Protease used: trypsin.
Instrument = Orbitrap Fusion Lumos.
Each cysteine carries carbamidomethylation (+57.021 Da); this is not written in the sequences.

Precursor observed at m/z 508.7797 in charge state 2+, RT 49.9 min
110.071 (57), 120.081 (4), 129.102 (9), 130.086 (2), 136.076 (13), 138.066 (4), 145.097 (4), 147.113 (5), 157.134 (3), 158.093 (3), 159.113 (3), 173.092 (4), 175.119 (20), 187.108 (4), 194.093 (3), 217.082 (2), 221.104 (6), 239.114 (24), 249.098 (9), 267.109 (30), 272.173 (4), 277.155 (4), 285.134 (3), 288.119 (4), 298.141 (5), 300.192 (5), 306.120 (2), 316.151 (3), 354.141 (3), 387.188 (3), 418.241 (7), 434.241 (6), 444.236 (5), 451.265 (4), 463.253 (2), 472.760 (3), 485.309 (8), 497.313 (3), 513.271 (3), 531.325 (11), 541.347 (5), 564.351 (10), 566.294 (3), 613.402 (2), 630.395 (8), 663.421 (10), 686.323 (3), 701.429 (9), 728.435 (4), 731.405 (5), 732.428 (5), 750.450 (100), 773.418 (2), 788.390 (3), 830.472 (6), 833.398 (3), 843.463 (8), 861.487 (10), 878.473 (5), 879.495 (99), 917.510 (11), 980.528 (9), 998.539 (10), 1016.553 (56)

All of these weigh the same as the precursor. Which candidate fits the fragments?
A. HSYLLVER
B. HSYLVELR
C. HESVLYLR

C. Number of matched b and y ions: 2 for A, 2 for B and 9 for C.

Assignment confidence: confident, 99%
Peak assignments: 750.450: y6; 879.495: y7; 110.071: imm H; 1016.553: parent; 267.109: b2; 239.114: a2; 175.119: y1; 136.076: imm Y; 663.421: y5; 564.351: y4; 861.487: y7-H2O; 249.098: b2-H2O; 434.241: y3-NH3; 300.192: int. SVL; 298.141: int. ESV-H2O; 451.265: y3; 187.108: int. SV; 277.155: int. LY; 566.294: b5; 354.141: b3; 158.093: y1-NH3; 316.151: int. ESV; 159.113: int. SV-CO; 217.082: int. ES; 463.253: int. SVLY